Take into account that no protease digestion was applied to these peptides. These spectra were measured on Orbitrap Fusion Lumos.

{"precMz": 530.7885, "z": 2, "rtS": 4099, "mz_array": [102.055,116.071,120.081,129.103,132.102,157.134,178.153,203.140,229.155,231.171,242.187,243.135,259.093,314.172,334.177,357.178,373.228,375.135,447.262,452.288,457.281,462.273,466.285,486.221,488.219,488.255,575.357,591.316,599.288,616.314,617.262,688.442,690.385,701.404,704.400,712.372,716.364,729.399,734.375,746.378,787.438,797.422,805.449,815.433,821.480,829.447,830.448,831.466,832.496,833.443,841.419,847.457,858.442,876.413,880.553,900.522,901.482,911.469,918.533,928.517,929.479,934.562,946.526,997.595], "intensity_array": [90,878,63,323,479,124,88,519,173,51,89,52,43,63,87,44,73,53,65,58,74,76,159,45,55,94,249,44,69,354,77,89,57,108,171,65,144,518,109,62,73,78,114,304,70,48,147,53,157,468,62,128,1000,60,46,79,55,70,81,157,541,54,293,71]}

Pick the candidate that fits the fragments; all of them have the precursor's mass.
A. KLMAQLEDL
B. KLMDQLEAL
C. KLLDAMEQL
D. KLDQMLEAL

Choice B (KLMDQLEAL). b and y ions matched: 4 for A, 9 for B, 3 for C and 7 for D.

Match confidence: 0.99
Ions assigned: y1 = 132.102; y2 = 203.140; b2 = 242.187; b3 = 373.228; b4 = 488.255; b5 = 616.314; b6 = 729.399; b7 = 858.442; b8 = 929.479; y3-H2O = 314.172; b5-NH3 = 599.288; b6-NH3 = 712.372; b7-NH3 = 841.419; b8-H2O = 911.469; a6 = 701.404; a7 = 830.448; a8 = 901.482; internal-DQL = 357.178; internal-MDQ = 375.135; internal-DQLE = 486.221; internal-LMDQ = 488.219; imm. E = 102.055